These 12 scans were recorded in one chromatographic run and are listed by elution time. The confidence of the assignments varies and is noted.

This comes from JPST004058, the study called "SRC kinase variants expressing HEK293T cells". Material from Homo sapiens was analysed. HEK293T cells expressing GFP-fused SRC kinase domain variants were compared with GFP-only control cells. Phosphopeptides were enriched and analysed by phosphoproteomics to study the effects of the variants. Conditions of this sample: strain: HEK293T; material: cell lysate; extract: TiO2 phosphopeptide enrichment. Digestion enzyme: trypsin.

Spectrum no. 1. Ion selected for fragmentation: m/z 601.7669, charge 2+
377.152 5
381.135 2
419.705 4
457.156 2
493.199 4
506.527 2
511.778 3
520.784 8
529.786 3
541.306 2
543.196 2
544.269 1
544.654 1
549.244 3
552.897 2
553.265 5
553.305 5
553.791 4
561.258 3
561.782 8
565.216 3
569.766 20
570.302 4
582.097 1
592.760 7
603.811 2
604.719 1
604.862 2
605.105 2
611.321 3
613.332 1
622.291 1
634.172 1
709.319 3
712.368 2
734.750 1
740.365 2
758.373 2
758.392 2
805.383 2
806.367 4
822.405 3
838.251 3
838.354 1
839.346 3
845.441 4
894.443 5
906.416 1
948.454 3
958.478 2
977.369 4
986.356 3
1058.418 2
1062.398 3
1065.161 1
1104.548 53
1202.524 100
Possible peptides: {"RGS[Phospho]LSQEM[Oxidation]AK": "strong"}
Ions assigned: 381.14 is b3; 493.20 is b8²⁺; 592.76 is precursor-H2O²⁺; 611.32 is b6-H3PO4; 622.29 is y5; 709.32 is y6; 740.37 is b7-H3PO4; 805.38 is y7-NH3; 822.41 is y7; 838.35 is b7; 948.45 is y9-H3PO4

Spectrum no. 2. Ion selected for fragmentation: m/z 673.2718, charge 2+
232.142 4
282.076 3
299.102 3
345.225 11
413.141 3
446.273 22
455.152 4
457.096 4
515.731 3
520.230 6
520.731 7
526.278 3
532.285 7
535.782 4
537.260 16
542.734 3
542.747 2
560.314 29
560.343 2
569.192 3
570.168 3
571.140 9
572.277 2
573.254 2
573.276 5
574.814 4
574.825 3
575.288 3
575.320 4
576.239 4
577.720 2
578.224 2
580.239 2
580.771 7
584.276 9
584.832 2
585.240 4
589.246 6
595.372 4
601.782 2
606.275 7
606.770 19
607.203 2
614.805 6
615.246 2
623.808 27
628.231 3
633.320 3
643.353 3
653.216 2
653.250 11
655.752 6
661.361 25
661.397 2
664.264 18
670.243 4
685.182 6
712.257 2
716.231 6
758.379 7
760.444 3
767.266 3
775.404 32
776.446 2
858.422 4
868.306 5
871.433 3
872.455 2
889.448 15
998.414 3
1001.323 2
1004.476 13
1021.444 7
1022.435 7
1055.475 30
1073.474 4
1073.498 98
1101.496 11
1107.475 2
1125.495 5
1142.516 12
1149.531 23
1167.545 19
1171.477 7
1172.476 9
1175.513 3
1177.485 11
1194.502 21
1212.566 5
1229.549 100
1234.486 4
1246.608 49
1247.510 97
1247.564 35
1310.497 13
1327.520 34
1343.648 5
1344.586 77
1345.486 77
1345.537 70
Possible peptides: {"SSS[Phospho]DNNTNTLGR": "very strong"}
Ions assigned: 232.14 is y2; 345.23 is y3; 446.27 is y4; 457.10 is b4; 560.31 is y5; 571.14 is b5; 577.72 is y10-NH3²⁺; 578.22 is y10-NH3²⁺ isotope; 580.77 is y11-H3PO4²⁺; 643.35 is y6-H2O; 661.36 is y6; 664.26 is precursor-H2O²⁺; 685.18 is b6; 758.38 is y7-NH3; 775.40 is y7; 871.43 is y8-H2O; 889.45 is y8; 1001.32 is b9; 1004.48 is y9; 1073.50 is y10-H3PO4; 1171.48 is y10; 1172.48 is y10 isotope; 1345.54 is precursor

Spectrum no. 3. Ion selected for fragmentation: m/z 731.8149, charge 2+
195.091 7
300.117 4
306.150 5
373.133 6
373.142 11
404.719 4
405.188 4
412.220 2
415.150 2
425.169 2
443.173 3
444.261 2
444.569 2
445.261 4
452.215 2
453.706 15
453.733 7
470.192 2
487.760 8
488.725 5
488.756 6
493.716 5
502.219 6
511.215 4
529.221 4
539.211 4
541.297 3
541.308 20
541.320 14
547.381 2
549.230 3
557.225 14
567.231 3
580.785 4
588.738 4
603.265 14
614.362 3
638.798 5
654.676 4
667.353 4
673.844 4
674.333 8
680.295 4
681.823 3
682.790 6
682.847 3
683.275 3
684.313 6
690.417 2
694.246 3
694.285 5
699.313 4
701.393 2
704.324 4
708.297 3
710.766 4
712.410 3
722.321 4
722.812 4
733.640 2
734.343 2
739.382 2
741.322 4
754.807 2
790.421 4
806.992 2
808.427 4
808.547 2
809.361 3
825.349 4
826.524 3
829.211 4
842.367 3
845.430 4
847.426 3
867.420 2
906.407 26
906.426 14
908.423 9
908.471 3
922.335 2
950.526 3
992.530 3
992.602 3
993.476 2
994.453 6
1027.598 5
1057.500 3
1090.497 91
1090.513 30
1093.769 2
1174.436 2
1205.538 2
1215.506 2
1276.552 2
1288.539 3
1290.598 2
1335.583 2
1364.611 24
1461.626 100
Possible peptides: {"ADADPSPTS[Phospho]PPTAR": "moderate", "ADADPSPT[Phospho]SPPTAR": "very weak"}
Ions assigned, taking the likeliest candidate: 373.13 is b4; 404.72 is y8-H3PO4²⁺; 405.19 is y7²⁺; 444.26 is y4; 453.71 is y8²⁺; 470.19 is b5; 539.21 is b6-H2O; 541.31 is y5; 557.23 is b6; 603.27 is y11²⁺; 708.30 is y6; 722.81 is precursor-H2O²⁺; 808.43 is y8-H3PO4; 809.36 is y7; 906.41 is y8; 922.34 is b9; 992.53 is y10-H3PO4; 1090.50 is y10; 1205.54 is y11; 1276.55 is y12

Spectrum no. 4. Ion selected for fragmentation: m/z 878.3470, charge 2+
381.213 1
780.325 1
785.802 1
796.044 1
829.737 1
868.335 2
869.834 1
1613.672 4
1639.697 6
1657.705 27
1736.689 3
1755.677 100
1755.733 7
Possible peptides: {"ANTS[Phospho]GDFEKDDDAYK": "very weak", "ANT[Phospho]SGDFEKDDDAYK": "very weak"}
Ions assigned, taking the likeliest candidate: 381.21 is y3; 785.80 is y13²⁺; 869.83 is precursor-NH3²⁺; 1755.68 is precursor

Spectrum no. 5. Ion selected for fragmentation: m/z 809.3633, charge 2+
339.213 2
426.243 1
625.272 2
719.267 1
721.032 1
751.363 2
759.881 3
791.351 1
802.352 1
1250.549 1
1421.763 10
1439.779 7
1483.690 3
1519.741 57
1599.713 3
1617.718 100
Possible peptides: {"RLS[Phospho]STSLASGHS[Phospho]VR": "very weak", "RLS[Phospho]STSLAS[Phospho]GHSVR": "very weak", "RLS[Phospho]STS[Phospho]LASGHSVR": "very weak", "RLSS[Phospho]TSLASGHS[Phospho]VR": "very weak"}
Ions assigned, taking the likeliest candidate: 339.21 is b3-H3PO4; 426.24 is b4-H3PO4; 625.27 is b5; 1250.55 is y12-H3PO4; 1617.72 is precursor

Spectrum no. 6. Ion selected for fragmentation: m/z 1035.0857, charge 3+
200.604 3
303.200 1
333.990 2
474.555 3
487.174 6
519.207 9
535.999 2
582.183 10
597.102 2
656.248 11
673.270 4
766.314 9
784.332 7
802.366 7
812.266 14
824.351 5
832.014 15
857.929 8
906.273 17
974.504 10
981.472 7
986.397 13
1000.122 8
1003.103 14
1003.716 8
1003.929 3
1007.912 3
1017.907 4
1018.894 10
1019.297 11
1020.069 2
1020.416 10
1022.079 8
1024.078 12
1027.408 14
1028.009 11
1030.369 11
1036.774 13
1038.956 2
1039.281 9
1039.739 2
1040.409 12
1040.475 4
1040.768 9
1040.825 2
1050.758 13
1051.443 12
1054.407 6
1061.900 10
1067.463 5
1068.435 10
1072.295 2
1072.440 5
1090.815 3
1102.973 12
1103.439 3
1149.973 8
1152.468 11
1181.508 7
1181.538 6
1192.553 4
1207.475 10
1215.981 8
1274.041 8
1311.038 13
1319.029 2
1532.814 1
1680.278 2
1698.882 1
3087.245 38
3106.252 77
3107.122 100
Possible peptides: {"EDEGEIQPENKEDS[Phospho]IENVRETDSSNC[Carbamidomethyl]": "moderate"}
Ions assigned: 582.18 is y5; 673.27 is b6; 812.27 is y7; 1018.89 is b17²⁺; 1027.41 is b9; 1067.46 is y9; 1068.44 is b18²⁺; 1102.97 is y19-H3PO4²⁺; 1103.44 is y18²⁺; 1181.51 is y10; 1207.48 is y20-NH3²⁺; 1215.98 is y20²⁺; 1319.03 is b22²⁺

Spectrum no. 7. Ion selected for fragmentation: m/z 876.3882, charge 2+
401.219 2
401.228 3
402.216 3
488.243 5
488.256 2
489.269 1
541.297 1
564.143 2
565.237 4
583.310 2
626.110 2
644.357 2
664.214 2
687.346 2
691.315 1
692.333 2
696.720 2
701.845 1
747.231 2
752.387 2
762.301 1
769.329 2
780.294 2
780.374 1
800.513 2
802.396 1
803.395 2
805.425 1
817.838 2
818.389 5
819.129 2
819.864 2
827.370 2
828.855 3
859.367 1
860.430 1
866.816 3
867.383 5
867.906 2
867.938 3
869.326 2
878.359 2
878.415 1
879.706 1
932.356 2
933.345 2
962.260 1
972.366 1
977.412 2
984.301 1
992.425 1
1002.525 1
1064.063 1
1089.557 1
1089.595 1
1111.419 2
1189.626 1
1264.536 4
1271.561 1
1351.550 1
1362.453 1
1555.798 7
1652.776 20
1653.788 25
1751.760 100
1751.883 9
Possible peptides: {"KT[Phospho]SS[Phospho]VSSISQVSPER": "weak", "KTS[Phospho]S[Phospho]VSSISQVSPER": "very weak", "KT[Phospho]S[Phospho]SVSSISQVSPER": "very weak"}
Ions assigned, taking the likeliest candidate: 401.22 is y3; 488.24 is y4; 564.14 is b4; 565.24 is b5-H3PO4; 802.40 is y7; 867.38 is precursor-H2O²⁺; 932.36 is b8-H2O; 933.35 is b8-NH3; 1002.53 is y9; 1089.56 is y10; 1264.54 is b11; 1351.55 is b12; 1751.76 is precursor

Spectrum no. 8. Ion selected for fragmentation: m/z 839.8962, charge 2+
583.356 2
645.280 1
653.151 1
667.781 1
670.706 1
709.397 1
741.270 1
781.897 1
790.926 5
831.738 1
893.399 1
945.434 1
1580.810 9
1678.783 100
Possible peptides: {"IYLESEHGS[Phospho]PLTPR": "weak"}
Ions assigned: 583.36 is y5; 645.28 is y11²⁺; 709.40 is y7-H3PO4; 1678.78 is precursor

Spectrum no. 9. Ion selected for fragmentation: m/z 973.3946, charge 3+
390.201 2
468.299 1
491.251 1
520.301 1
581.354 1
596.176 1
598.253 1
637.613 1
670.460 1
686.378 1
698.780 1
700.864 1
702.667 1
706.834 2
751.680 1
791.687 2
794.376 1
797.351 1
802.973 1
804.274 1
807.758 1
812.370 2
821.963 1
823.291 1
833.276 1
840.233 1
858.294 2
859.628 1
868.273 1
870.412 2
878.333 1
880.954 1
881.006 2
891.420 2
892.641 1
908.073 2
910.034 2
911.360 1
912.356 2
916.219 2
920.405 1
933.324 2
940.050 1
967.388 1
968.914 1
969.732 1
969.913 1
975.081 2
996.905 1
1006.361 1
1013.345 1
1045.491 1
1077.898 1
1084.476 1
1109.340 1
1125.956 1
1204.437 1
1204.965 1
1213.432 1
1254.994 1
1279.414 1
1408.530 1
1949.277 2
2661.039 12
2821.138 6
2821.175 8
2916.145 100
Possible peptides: {"ADAPDAGAQS[Phospho]DSELPSYHQNDVS[Phospho]LDR": "very weak", "ADAPDAGAQSDS[Phospho]ELPSYHQNDVS[Phospho]LDR": "very weak", "ADAPDAGAQS[Phospho]DSELPS[Phospho]YHQNDVSLDR": "very weak", "ADAPDAGAQSDS[Phospho]ELPS[Phospho]YHQNDVSLDR": "very weak"}
Ions assigned, taking the likeliest candidate: 598.25 is b7; 698.78 is y11-NH3²⁺; 706.83 is y12-H3PO4²⁺; 797.35 is b9; 812.37 is y13²⁺; 920.41 is y15²⁺; 967.39 is precursor-H2O³⁺; 968.91 is y16-H2O²⁺; 1408.53 is b14; 2661.04 is y23

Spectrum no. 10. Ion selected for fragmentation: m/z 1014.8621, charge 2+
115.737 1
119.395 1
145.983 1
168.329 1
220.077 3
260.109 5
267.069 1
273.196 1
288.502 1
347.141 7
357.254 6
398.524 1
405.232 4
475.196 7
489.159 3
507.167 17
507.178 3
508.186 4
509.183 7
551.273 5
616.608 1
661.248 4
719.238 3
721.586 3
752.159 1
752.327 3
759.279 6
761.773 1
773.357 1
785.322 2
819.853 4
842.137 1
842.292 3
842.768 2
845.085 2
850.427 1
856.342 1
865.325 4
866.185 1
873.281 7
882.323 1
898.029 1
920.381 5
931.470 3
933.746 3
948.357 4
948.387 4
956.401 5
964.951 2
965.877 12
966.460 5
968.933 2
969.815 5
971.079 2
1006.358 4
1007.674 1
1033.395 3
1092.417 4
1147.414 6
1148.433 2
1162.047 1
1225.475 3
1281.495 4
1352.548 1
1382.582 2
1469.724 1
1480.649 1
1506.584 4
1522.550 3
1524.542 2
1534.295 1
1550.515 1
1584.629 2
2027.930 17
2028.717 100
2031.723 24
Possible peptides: {"C[Carbamidomethyl]SVC[Carbamidomethyl]PDYDLC[Carbamidomethyl]S[Phospho]VC[Carbamidomethyl]EGK": "strong"}
Ions assigned: 220.08 is a2; 347.14 is b3; 475.20 is y4-H2O; 489.16 is b4-H2O; 507.17 is b4; 508.19 is y8-NH3²⁺; 719.24 is b6; 759.28 is y6; 761.77 is y12²⁺; 882.32 is b7; 965.88 is precursor-H3PO4²⁺; 1006.36 is precursor-NH3²⁺; 1092.42 is b9-H2O; 1147.41 is y9; 1522.55 is y12; 1584.63 is y13-H3PO4; 2028.72 is precursor

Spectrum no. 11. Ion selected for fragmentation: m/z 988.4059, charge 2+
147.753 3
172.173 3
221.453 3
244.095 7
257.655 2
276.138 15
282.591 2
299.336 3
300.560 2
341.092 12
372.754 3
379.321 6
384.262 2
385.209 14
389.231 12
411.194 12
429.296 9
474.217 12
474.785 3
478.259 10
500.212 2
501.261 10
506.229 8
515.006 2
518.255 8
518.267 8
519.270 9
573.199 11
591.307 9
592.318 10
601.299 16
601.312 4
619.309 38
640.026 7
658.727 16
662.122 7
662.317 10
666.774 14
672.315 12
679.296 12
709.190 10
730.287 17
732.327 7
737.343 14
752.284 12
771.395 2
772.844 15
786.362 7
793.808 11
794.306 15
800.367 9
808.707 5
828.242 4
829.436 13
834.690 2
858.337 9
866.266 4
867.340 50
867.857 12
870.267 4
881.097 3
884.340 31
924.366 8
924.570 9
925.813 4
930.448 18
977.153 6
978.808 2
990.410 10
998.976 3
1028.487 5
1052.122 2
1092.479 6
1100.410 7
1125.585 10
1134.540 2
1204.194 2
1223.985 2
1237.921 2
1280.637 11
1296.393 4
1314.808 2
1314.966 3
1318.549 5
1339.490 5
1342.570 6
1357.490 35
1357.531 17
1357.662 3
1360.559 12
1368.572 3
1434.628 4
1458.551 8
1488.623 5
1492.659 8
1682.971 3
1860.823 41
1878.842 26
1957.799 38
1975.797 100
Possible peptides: {"ELFQTPC[Carbamidomethyl]TDNPTT[Phospho]DEK": "strong", "ELFQTPC[Carbamidomethyl]TDNPT[Phospho]TDEK": "very weak"}
Ions assigned, taking the likeliest candidate: 474.22 is y4-H3PO4; 518.26 is b4; 601.30 is b5-H2O; 619.31 is b5; 672.32 is y6-H3PO4; 752.28 is y6-H2O; 786.36 is y7-H3PO4; 793.81 is y13²⁺; 794.31 is y13²⁺ isotope; 858.34 is y14-H2O²⁺; 867.34 is y14²⁺; 884.34 is y7; 1092.48 is b9; 1100.41 is y9; 1339.49 is y11-H2O; 1357.49 is y11; 1360.56 is y12-H3PO4; 1458.55 is y12; 1488.62 is y13-H3PO4; 1975.80 is precursor

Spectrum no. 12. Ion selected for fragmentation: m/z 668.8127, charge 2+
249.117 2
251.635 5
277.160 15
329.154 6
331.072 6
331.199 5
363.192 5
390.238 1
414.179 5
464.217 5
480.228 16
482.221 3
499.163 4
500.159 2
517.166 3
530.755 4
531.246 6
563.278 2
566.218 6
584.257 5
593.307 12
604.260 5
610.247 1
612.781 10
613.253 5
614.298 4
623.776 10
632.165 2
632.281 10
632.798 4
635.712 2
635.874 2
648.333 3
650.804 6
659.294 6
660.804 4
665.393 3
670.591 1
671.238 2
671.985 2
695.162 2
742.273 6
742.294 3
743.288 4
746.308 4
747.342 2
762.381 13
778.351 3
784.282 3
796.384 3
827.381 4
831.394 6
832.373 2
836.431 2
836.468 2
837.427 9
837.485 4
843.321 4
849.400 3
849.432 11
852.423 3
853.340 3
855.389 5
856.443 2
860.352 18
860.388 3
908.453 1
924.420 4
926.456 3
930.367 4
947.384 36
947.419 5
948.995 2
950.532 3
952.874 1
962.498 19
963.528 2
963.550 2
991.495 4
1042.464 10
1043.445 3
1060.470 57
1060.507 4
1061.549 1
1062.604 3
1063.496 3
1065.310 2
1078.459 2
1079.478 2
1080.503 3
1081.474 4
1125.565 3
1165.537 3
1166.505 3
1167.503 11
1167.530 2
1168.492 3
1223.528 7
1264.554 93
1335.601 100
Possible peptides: {"IYISNTFS[Phospho]PSK": "moderate", "IYISNT[Phospho]FSPSK": "very weak"}
Ions assigned, taking the likeliest candidate: 331.20 is y3; 390.24 is b3; 563.28 is y10-H3PO4²⁺; 648.33 is y6-H3PO4; 746.31 is y6; 762.38 is y7-H3PO4; 843.32 is y7-NH3; 849.40 is y8-H3PO4; 860.35 is y7; 908.45 is b8-H3PO4; 930.37 is y8-NH3; 947.38 is y8; 962.50 is y9-H3PO4; 1042.46 is y9-H2O; 1043.45 is y9-NH3; 1060.47 is y9; 1125.57 is y10-H3PO4; 1223.53 is y10